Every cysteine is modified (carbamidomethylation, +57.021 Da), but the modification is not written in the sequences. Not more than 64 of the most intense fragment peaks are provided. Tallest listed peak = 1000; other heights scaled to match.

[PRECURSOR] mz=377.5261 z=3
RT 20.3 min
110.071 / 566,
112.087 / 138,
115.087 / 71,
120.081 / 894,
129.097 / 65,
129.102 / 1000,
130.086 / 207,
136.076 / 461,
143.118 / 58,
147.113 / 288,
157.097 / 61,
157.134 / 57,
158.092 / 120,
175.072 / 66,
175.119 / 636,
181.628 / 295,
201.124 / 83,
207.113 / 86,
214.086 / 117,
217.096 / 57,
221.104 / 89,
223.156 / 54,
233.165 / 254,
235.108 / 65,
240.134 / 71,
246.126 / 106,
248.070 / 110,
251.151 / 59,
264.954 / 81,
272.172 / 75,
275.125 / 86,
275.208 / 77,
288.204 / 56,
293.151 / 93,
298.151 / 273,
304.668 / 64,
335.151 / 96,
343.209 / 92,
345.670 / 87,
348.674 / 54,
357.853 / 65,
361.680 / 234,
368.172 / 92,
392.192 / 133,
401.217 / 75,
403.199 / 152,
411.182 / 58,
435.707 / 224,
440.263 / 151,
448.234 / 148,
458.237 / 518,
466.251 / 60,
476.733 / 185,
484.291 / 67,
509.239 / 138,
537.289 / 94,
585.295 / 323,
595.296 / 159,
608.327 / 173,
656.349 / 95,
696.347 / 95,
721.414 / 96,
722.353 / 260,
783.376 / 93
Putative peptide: LFSSTHGPER
Confidence in the match: 99%
Explained intensity: 40%
Cleavages seen: 8 of 9
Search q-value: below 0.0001
Fragment annotation: 110.071 [imm. H] | 112.087 [imm. R-NH3] | 120.081 [imm. F] | 158.092 [y_1-NH3] | 175.119 [y_1] | 233.165 [a_2] | 298.151 [y_5++] | 348.674 [y_6++] | 392.192 [y_7++] | 401.217 [y_3] | 435.707 [y_8++] | 458.237 [y_4] | 509.239 [y_9++] | 595.296 [y_5] | 696.347 [y_6] | 783.376 [y_7]

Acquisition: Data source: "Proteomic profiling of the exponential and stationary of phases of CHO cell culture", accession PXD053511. Sample source (organism): Cricetulus griseus. Conditions of this sample: strain: CHO-K1GS (non-antibody producing); material: cell pellet; medium: CD FortiCHO with 4 mM L-glutamine; treatment: cycloheximide before harvest; dose: 100 µg/ml for 5 min; time: 96 h (exponential phase). The digestion used trypsin. Recorded with HCD fragmentation (instrument: Orbitrap Eclipse).